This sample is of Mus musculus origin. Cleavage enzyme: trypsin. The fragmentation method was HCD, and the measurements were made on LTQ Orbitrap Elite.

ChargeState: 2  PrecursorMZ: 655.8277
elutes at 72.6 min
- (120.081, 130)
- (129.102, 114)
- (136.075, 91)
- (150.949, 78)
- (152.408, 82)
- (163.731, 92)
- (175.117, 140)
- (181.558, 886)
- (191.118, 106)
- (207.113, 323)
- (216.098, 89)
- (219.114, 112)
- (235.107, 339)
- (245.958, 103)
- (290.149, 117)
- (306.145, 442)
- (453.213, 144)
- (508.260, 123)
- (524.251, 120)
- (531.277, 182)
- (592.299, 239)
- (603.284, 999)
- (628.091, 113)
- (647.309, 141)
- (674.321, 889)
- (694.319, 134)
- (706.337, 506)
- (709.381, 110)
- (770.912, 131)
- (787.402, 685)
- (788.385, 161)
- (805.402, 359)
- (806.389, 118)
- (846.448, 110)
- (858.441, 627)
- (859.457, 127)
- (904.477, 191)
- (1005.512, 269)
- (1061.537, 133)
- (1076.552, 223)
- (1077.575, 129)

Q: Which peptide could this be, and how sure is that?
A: AYAFALAGNQER - confident, 99%

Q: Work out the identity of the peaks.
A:
mz,ion
175.117,y1
603.284,y5
674.321,y6
787.402,y7
858.441,y8
1005.512,y9
1076.552,y10
235.107,b2
306.145,b3
453.213,b4
524.251,b5
207.113,a2
647.309,precursor-NH3^2
191.118,int AF-CO
219.114,int AF
290.149,int AFA
120.081,Imm-F
136.075,Imm-Y

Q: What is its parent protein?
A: Alpha-2-macroglobulin (A2M, Q7SIH1, Bos taurus), residues 1188 to 1199.

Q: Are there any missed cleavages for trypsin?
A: None.